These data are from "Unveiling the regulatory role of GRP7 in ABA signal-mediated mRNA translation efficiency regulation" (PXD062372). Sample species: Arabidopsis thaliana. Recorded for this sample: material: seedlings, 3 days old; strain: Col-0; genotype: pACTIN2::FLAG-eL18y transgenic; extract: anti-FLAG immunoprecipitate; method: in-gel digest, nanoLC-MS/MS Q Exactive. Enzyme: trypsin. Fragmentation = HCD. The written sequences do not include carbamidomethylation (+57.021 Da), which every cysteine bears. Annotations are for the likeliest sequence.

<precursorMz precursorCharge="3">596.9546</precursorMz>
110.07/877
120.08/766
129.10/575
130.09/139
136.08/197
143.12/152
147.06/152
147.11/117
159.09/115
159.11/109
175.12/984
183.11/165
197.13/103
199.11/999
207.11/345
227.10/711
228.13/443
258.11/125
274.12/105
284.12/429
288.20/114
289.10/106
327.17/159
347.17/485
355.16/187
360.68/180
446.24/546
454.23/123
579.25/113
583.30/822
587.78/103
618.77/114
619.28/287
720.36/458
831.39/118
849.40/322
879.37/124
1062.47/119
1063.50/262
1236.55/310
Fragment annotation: {"a2": 199.11, "y1": 175.12, "immonium H": 110.07, "y5": 583.30, "b2": 227.10, "y4": 446.24, "y3": 347.17, "y6": 720.36, "internal GAV": 228.13, "b3": 284.12, "y7": 849.40, "b4": 355.16, "y6++": 360.68, "a4": 327.17, "internal EGA": 258.11, "b5": 454.23, "y7-H2O": 831.39, "internal IC": 274.12}
Possible peptides: {"PEGAVICNVEHHVGDR": "confident, 99%"}
Modified residues: only the fixed ones
Error: +2.6 ppm
Share of listed intensity explained: 64%
Bonds covered: 10 of 15
Observed mass: 1787.842 Da
Order taken from the database: P1-E2, I6-V9, G14-D15